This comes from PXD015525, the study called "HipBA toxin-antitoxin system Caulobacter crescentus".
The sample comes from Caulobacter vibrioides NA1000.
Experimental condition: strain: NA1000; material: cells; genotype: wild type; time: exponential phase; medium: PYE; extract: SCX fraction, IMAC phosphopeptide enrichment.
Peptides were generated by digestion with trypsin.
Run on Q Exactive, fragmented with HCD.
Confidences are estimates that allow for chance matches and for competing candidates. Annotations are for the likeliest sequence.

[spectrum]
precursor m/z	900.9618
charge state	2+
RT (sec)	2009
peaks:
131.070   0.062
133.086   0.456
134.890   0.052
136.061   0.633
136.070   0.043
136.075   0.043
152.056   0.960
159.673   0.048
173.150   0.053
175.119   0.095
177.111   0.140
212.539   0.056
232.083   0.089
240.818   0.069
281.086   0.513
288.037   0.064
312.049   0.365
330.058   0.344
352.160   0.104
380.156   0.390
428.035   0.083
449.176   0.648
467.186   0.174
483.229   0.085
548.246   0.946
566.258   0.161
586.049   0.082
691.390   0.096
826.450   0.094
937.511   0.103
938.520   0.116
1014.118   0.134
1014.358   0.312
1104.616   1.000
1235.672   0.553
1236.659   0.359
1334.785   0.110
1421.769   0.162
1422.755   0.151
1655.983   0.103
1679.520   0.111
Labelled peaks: {"175.119": "y1", "281.086": "b2", "352.160": "a3", "380.156": "b3", "449.176": "b4-H2O", "467.186": "b4", "548.246": "b5-H2O", "566.258": "b5", "1104.616": "y10", "1235.672": "y11", "1421.769": "y13"}
Peptide candidates:
1. (fo)-HDVSVMPLGFPTGFLR, 35%
2. something unlisted, 65%
Precursor neutral mass: 1799.909 Da